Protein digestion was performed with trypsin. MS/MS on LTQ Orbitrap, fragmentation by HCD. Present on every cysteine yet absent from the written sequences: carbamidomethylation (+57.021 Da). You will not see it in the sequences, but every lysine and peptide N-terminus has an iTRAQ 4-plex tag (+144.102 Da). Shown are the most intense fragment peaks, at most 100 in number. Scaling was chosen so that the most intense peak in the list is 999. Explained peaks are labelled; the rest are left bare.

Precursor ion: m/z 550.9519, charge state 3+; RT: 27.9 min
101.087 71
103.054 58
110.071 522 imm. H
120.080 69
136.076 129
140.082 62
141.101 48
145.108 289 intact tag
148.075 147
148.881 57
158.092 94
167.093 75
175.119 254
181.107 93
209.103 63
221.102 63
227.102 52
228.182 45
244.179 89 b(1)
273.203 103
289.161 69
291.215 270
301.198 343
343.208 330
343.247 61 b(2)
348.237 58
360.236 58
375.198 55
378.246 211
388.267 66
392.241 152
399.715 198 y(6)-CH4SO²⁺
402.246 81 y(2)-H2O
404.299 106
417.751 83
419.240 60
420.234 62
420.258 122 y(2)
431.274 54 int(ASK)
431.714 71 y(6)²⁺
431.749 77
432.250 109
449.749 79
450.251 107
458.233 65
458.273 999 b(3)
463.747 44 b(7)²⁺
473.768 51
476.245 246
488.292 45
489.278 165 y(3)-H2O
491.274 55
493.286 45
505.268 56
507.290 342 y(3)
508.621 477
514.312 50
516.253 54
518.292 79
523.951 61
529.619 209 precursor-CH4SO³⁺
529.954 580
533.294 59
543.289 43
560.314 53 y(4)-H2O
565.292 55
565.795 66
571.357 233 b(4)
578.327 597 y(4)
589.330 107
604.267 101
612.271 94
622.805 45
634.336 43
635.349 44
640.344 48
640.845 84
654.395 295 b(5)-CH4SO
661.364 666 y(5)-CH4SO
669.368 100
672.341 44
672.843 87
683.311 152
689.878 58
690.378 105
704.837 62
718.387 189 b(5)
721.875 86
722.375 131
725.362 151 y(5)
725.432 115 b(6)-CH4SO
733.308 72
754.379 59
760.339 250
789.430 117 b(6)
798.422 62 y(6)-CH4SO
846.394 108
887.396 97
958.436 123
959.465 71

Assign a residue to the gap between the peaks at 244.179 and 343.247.
The two peaks differ by 99.068; this matches valine (V), residue mass 99.068.

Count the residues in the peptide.
Its length is 12 residues.

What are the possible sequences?
VVDLM(ox)AHM(ox)ASKE, probability 0.99

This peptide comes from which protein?
Glyceraldehyde-3-phosphate dehydrogenase (GAPDH, P04406), residues 324 to 335.

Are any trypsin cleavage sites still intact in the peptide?
Missed after K11; count 1.

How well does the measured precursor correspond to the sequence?
Computed m/z 550.9526, giving -1.3 ppm error.